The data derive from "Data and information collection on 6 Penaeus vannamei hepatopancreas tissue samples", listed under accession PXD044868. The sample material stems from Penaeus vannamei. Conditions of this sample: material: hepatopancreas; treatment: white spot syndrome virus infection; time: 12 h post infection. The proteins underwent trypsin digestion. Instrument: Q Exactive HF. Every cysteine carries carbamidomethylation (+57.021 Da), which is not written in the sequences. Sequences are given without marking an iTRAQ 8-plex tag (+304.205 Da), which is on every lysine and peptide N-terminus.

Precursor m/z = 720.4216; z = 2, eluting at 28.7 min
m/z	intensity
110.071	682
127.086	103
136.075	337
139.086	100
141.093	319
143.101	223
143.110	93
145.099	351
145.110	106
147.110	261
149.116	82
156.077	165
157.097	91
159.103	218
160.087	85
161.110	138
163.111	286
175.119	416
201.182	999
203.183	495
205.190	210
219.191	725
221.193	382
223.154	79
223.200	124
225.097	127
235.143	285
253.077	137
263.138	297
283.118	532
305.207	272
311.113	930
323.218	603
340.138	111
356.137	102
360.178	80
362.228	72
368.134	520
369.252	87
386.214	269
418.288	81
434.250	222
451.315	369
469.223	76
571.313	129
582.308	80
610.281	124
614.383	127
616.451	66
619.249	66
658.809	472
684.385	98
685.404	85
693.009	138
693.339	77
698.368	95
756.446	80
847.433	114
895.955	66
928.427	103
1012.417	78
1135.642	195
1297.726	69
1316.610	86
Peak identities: 451.315 (y1), 685.404 (y3), 756.446 (y4), 434.250 (b1), 571.313 (b2), 684.385 (b3), 110.071 (imm. H), 305.207 (intact tag)
Putative IDs:
1. EHLASFK [high, 90%]
PTMs: only the fixed ones; Theoretical neutral mass: 1438.8394 Da; Precursor mass error: -7.4 ppm; Bonds covered: 5 of 6; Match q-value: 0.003; From protein: Aminomethyltransferase (C7M84_020794, A0A3R7LS18); Position in protein: 157-163; Measured neutral mass: 1438.829 Da; Order not fixed by the main ion series: S5-F6